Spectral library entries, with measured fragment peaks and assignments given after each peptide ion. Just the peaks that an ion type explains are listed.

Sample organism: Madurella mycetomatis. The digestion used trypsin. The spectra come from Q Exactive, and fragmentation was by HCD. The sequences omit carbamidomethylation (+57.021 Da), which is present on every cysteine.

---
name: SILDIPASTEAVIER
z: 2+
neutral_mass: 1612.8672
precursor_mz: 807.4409
Mz: [141.102, 169.097, 173.128, 175.119, 183.113, 201.123, 229.118, 243.133, 256.128, 287.134, 296.197, 304.162, 314.206, 342.203, 389.167, 411.224, 417.243, 429.235, 486.221, 516.314, 536.788, 557.255, 587.352, 716.393, 817.440, 904.472, 975.509, 1054.547, 1072.563, 1185.649, 1300.677, 1413.755]
height: [2, 2, 44, 8, 2, 36, 8, 2, 3, 1, 3, 2, 7, 4, 2, 7, 3, 16, 2, 2, 2, 6, 9, 2, 3, 8, 7, 4, 100, 6, 7, 3]
assignment: ["int(PA-CO)", "int(PA)", "a2", "y1", "b2-H2O", "b2", "int(LD)", "int(IE)", "int(PAS)", "y2-NH3", "b3-H2O", "y2", "b3", "int(ILD)", "int(ASTE)", "b4-H2O", "y3", "b4", "int(PASTE)", "y4", "y10^2", "int(PASTEA)", "y5", "y6", "y7", "y8", "y9", "y10-H2O", "y10", "y11", "y12", "y13"]
How sure: 99%

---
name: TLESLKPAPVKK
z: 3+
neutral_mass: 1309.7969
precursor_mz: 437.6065
Mz: [141.102, 147.113, 169.097, 187.144, 189.087, 197.129, 199.071, 215.139, 217.082, 228.171, 242.186, 243.133, 257.197, 266.150, 268.166, 275.208, 297.192, 312.155, 325.223, 326.172, 330.166, 365.219, 374.276, 384.262, 396.261, 413.202, 453.319, 471.329, 493.315, 539.836, 542.367, 548.838, 639.420, 767.517]
height: [6, 11, 11, 100, 2, 12, 8, 18, 5, 4, 5, 6, 5, 10, 3, 15, 4, 7, 17, 2, 4, 12, 2, 3, 2, 2, 3, 30, 7, 2, 5, 2, 37, 6]
assignment: ["int(PA-CO)", "y1", "int(PA)", "a2", "int(ES-CO)", "b2-H2O", "int(ES-H2O)", "b2", "int(ES)", "int(VK)", "int(LK)", "int(LE)", "y2-H2O", "int(PAP)", "int(APV)", "y2", "int(KPA)", "int(LES-H2O)", "int(PVK)", "b3-H2O", "int(LES)", "int(PAPV)", "y3", "y7^2", "int(APVK)", "b4-H2O", "y4-H2O", "y4", "int(PAPVK)", "y10-H2O^2", "y5", "y10^2", "y6", "y7"]
How sure: 99%

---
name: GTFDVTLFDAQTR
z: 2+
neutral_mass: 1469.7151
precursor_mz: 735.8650
Mz: [159.076, 175.119, 288.132, 421.172, 475.268, 590.285, 850.441, 951.492, 1050.563]
height: [16, 47, 27, 18, 90, 21, 57, 100, 24]
assignment: ["b2", "y1", "b3-H2O", "b4", "y4", "y5", "y7", "y8", "y9"]
How sure: 99%

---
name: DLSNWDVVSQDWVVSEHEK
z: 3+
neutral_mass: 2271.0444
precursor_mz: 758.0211
Mz: [159.092, 201.123, 229.118, 276.156, 331.125, 401.181, 413.214, 416.156, 483.186, 503.189, 616.272, 629.290, 728.359, 827.430, 1013.503, 1128.543, 1343.625]
height: [45, 100, 21, 8, 7, 10, 21, 8, 7, 7, 7, 35, 40, 20, 18, 13, 22]
assignment: ["Imm-W", "a2", "b2", "y2", "int(SQD)", "int(WDV)", "y3", "int(NWD)", "int(SEHE)", "int(SNWD)", "b5", "y5", "y6", "y7", "y8", "y9", "y11"]
How sure: 99%

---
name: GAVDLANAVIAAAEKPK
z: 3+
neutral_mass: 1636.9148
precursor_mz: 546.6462
Mz: [147.113, 214.118, 226.155, 228.134, 244.166, 256.165, 272.123, 285.154, 343.160, 370.208, 372.260, 456.244, 643.378, 714.414, 827.503, 926.563]
height: [23, 36, 18, 20, 59, 33, 24, 34, 61, 18, 34, 34, 58, 96, 100, 40]
assignment: ["y1", "int(AAA)", "y2-H2O", "b3", "y2", "int(IAA)", "int(AAE)", "int(NAV)", "b4", "int(LANA)", "y3", "b5", "y6", "y7", "y8", "y9"]
How sure: 99%

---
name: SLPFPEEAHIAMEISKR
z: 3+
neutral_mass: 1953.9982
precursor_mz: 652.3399
Mz: [173.129, 175.119, 183.113, 201.123, 356.146, 427.180, 503.332, 542.803, 564.241, 642.835, 677.330, 755.885, 756.387, 829.423, 834.452, 947.536, 1084.593, 1155.634]
height: [64, 49, 12, 30, 14, 13, 12, 15, 42, 13, 13, 30, 45, 12, 100, 54, 44, 15]
assignment: ["a2", "y1", "b2-H2O", "b2", "int(PEE)", "int(PEEA)", "y4", "y9^2", "int(PEEAH)", "y11^2", "int(PEEAHI)", "y13^2", "y13^2 13C", "y14^2", "y7", "y8", "y9", "y10"]
How sure: 99%